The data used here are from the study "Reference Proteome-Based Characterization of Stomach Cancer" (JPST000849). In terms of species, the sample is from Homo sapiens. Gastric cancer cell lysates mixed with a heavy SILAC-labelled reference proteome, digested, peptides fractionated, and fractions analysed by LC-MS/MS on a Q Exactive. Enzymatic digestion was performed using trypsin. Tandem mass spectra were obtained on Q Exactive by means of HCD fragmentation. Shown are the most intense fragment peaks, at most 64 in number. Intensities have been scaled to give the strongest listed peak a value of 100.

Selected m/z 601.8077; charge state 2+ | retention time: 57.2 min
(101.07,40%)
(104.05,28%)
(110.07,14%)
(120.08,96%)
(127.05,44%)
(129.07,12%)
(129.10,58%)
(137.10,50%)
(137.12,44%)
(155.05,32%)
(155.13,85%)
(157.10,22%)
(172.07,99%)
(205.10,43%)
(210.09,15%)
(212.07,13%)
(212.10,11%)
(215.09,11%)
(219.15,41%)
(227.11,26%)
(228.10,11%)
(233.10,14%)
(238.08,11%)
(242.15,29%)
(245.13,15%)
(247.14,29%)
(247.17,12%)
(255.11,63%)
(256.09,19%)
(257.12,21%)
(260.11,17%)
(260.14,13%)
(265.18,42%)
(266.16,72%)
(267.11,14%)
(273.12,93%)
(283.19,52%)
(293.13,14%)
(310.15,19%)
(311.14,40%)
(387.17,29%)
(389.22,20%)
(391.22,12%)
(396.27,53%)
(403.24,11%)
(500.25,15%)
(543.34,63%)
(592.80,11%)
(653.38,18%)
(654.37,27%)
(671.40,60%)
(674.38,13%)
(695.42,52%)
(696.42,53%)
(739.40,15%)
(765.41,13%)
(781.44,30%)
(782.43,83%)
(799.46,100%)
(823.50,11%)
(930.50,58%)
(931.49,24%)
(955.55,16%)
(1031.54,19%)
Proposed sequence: GNTMQQFLQK[Label:13C(6)15N(2)]
Posterior probability: 0.99
Error: +0.3 ppm; Bond coverage: 8 of 9; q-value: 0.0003; Source protein: Protein FAM50A (FAM50A, Q14320); Protein's organism: Homo sapiens; Neutral mass: 1201.601 Da; Order not fixed by the main ion series: G1-N2
Fragment annotation: [(155.13, "y1"), (283.19, "y2"), (396.27, "y3"), (543.34, "y4"), (671.40, "y5"), (799.46, "y6"), (930.50, "y7"), (1031.54, "y8"), (172.07, "b2"), (273.12, "b3"), (137.12, "y1-18"), (265.18, "y2-18"), (266.16, "y2-17"), (654.37, "y5-17"), (782.43, "y6-17"), (155.05, "b2-17"), (255.11, "b3-18"), (256.09, "b3-17"), (245.13, "a3"), (592.80, "precursor-18^2"), (205.10, "internal TM-28"), (215.09, "internal TM-18"), (233.10, "internal TM"), (242.15, "internal LQ"), (257.12, "internal QQ"), (260.11, "internal MQ"), (389.22, "internal QFL"), (101.07, "immonium Q"), (104.05, "immonium M"), (120.08, "immonium F")]